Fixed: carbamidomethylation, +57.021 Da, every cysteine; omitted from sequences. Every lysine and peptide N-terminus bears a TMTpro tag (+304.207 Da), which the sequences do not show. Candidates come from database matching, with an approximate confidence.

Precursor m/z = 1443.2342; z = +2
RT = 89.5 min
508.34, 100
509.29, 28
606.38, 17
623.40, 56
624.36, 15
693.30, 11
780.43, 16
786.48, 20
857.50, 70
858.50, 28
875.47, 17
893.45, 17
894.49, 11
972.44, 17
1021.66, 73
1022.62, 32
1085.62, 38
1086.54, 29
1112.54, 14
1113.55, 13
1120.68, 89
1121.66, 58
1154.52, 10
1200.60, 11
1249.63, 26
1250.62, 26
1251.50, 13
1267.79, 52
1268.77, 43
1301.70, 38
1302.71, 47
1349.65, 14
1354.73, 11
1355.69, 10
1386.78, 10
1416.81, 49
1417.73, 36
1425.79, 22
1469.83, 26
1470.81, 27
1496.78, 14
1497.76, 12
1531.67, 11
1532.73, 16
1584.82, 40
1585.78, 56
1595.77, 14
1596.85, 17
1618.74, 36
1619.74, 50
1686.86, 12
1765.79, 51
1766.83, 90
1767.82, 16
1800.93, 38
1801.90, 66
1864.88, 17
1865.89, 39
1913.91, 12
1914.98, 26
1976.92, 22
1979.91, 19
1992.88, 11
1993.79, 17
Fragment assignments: 508.34 -> y2 +GK; 623.40 -> y3 +D; 786.48 -> y4 +Y; 857.50 -> y5 +A; 972.44 -> y6 +D; 1085.62 -> y7 +L; 1200.60 -> y8 +D; 1301.70 -> y9 +T; 1416.81 -> y10 +D; 1531.67 -> y11 +D; 1618.74 -> y12 +S; 1765.79 -> y13 +F; 1864.88 -> y14 +V; 1992.88 -> y15 +Q; 606.38 -> b3 +SLT; 693.30 -> b4 +S; 780.43 -> b5 +S; 893.45 -> b6 +I; 1021.66 -> b7 +Q; 1120.68 -> b8 +V; 1267.79 -> b9 +F; 1354.73 -> b10 +S; 1469.83 -> b11 +D; 1584.82 -> b12 +D; 1800.93 -> b14 +TD; 1913.91 -> b15 +L; 875.47 -> b6-H2O; 1249.63 -> b9-H2O; 509.29 -> y2 iso1; 624.36 -> y3 iso1; 858.50 -> y5 iso1; 894.49 -> b6 iso1; 1022.62 -> b7 iso1; 1086.54 -> y7 iso1; 1121.66 -> b8 iso1; 1250.62 -> b9-H2O iso1; 1268.77 -> b9 iso1; 1355.69 -> b10 iso1; 1417.73 -> y10 iso1; 1470.81 -> b11 iso1; 1993.79 -> y15 iso1
Likeliest peptide: SLTSSIQVFSDDTDLDAYDGK
Confidence: confident, 99%
Molecular formula: C113[13C]14H199N25[15N]4O46; Calculated monoisotopic mass: 2884.4475 Da; Mass error: +2.2 ppm; Intensity explained: 68%; Bonds covered: 17 of 20; Organism: Streptomyces formicae; Observed mass: 2884.454 Da

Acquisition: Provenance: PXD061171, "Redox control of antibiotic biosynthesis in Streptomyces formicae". Organism(s): Streptomyces formicae. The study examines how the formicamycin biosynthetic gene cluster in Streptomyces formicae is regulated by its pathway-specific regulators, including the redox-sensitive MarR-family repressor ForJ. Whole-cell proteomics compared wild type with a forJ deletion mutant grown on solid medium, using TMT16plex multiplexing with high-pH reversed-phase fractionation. Sample details: material: whole-cell biomass; medium: SFM agar; time: 5 days growth. The protein sample was treated with trypsin for digestion. The instrument in this experiment was Orbitrap Eclipse; ions were fragmented by CID. Fragments were measured at unit resolution, so match them within 0.5 m/z.